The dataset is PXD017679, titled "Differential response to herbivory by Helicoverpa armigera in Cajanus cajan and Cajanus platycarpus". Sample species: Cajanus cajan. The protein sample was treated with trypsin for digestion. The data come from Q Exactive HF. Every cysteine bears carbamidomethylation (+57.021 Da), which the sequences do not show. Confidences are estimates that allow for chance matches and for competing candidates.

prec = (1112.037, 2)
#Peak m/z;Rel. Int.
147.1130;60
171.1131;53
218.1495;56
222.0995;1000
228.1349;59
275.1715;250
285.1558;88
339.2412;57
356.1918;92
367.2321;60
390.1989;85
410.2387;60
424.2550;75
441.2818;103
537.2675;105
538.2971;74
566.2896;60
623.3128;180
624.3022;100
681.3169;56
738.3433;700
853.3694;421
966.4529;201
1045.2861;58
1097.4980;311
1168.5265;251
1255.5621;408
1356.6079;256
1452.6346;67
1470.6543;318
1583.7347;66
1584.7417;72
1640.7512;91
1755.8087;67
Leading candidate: GLAGGLNGLNTSAMIDGGSFDGAK [confident]
Mods: none | Molecular formula: C93H151N27O34S | Cleavages seen: 19 of 23 | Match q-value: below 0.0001 | Source protein: NADPH-protochlorophyllide oxidoreductase (KK1_037128, A0A151RG35) | Location: 245-268 | Measured neutral mass: 2222.059 Da | Residues the ladder does not order: G1-L2, A3-G5, L6-N7
Ion assignments: {"147.1130": "y1", "218.1495": "y2", "275.1715": "y3", "390.1989": "y4", "537.2675": "y5", "624.3022": "y6", "681.3169": "y7", "738.3433": "y8", "853.3694": "y9", "966.4529": "y10", "1097.4980": "y11", "1168.5265": "y12", "1255.5621": "y13", "1356.6079": "y14", "1470.6543": "y15", "1583.7347": "y16", "1640.7512": "y17", "171.1131": "b2", "356.1918": "b5", "1452.6346": "y15-H2O", "566.2896": "b7-NH3", "623.3128": "b8-NH3", "228.1349": "int. LN", "285.1558": "int. GLN", "1584.7417": "y16 isotope"}